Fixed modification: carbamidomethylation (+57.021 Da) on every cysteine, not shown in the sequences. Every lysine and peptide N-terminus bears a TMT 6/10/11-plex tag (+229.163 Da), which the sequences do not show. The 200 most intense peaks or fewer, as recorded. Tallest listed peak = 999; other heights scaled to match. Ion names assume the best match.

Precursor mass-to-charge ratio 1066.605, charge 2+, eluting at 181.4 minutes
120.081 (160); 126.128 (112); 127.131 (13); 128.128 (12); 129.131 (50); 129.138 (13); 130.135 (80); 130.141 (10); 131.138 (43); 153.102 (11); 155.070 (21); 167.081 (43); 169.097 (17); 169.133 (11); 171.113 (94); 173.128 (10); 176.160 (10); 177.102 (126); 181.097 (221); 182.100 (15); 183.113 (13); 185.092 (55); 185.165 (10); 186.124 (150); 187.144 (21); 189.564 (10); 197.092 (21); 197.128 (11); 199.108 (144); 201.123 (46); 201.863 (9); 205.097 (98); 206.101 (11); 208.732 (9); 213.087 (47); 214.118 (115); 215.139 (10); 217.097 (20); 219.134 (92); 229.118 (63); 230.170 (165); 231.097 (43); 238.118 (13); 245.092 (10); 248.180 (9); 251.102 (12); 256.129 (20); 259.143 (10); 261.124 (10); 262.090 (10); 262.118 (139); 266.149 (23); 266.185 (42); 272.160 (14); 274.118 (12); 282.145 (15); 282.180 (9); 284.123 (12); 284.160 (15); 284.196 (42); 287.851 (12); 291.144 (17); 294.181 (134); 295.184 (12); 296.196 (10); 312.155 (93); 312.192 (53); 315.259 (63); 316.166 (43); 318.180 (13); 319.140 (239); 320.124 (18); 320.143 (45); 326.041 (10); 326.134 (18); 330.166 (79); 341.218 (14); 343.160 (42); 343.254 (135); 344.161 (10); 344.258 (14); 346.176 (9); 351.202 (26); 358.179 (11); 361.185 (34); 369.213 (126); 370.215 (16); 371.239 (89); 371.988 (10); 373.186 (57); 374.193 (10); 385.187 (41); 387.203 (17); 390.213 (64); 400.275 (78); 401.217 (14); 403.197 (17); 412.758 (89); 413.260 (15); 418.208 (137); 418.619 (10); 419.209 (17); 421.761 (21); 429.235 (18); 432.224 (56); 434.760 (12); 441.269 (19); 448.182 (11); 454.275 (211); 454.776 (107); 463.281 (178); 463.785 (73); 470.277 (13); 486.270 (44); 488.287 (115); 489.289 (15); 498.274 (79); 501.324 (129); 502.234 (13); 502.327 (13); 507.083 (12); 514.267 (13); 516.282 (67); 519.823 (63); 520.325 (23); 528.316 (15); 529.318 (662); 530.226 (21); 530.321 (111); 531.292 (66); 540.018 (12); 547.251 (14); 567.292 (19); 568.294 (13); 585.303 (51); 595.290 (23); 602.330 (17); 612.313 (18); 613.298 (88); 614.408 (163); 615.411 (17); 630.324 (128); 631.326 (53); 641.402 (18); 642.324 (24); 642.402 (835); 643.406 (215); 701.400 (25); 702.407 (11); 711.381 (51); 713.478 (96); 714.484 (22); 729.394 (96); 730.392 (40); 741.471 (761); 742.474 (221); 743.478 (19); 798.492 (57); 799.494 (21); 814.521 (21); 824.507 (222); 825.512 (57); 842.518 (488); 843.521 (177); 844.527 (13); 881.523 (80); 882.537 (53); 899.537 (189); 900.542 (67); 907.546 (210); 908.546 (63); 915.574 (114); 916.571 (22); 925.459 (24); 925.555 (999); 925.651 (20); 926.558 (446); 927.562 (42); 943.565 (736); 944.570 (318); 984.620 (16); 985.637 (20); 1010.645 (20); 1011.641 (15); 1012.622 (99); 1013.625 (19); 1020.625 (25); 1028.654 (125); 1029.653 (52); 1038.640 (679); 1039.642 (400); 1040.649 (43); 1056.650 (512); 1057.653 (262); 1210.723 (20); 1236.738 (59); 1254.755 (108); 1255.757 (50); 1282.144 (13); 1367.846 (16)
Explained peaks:
- 219.13: y2 +TV
- 343.25: b1 +L
- 400.28: b2 +G
- 529.32: b3 +E
- 642.40: b4 +I
- 741.47: b5 +V
- 842.52: b6 +T
- 943.57: b7 +T
- 1056.65: b8 +I
- 1254.76: b10 +PT
- 1367.85: b11 +I
- 201.12: y2-H2O
- 330.17: y3-H2O
- 429.24: y4-H2O
- 824.51: b6-H2O
- 925.56: b7-H2O
- 1038.64: b8-H2O
- 1236.74: b10-H2O
- 315.26: a1
- 501.32: a3
- 614.41: a4
- 713.48: a5
- 814.52: a6
- 915.57: a7
- 1028.65: a8
- 171.11: internal IG
- 177.10: internal GF-CO
- 181.10: internal PT-H2O
- 186.12: internal NV-CO
- 187.14: internal TI-CO
- 197.13: internal TI-H2O
- 199.11: internal PT
- 205.10: internal GF
- 213.09: internal ET-H2O
- 214.12: internal NV
- 215.14: internal TI
- 229.12: internal VE
- 231.10: internal ET
- 262.12: internal FN
- 272.16: internal TIG
- 294.18: internal TIP-H2O
- 312.19: internal TIP
- 318.18: internal IGF
- 319.14: internal GFN
- 343.16: internal NVE
- 361.19: internal FNV
- 369.21: internal PTIG
- 418.21: internal GFNV
- 432.22: internal IGFN
- 516.28: internal PTIGF
- 630.32: internal PTIGFN
- 120.08: immonium F
- 230.17: intact tag
- 126.13: reporter
- 127.13: reporter
- 128.13: reporter
- 129.13: reporter
- 129.14: reporter
- 130.14: reporter
- 130.14: reporter
- 131.14: reporter
- 182.10: internal PT-H2O 13C
- 206.10: internal GF 13C
- 295.18: internal TIP-H2O 13C
- 320.14: internal GFN 13C
- 344.16: internal NVE 13C
- 344.26: b1 13C
- 370.22: internal PTIG 13C
- 419.21: internal GFNV 13C
- 502.33: a3 13C
- 530.32: b3 13C
- 615.41: a4 13C
- 631.33: internal PTIGFN 13C
- 643.41: b4 13C
- 714.48: a5 13C
- 742.47: b5 13C
- 743.48: b5 13C2
- 825.51: b6-H2O 13C
- 843.52: b6 13C
- 844.53: b6 13C2
- 916.57: a7 13C
- 926.56: b7-H2O 13C
- 927.56: b7-H2O 13C2
- 944.57: b7 13C
- 1029.65: a8 13C
- 1039.64: b8-H2O 13C
- 1040.65: b8-H2O 13C2
- 1057.65: b8 13C
- 1255.76: b10 13C
Suggested sequence: LGEIVTTIPTIGFNVETV, 99%
Formula: C95[13C]4H163N20[15N]O30; Calculated monoisotopic mass: 2131.1979 Da; Explained intensity: 77%; Bonds covered: 11 of 17; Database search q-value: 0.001; Peptide ends: one end was not made by the enzyme; Order taken from the database: P9-T10, G12-E16, T17-V18

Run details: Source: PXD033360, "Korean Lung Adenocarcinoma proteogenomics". Organism of origin: Homo sapiens. The sample: material: lung tissue; clinical group: never-smoker lung adenocarcinoma without EGFR or ALK alteration; extract: tryptic peptides, high-pH reversed-phase fraction, global proteome; fraction: 14. Proteins were proteolysed with trypsin. Data were collected with HCD fragmentation on Q Exactive.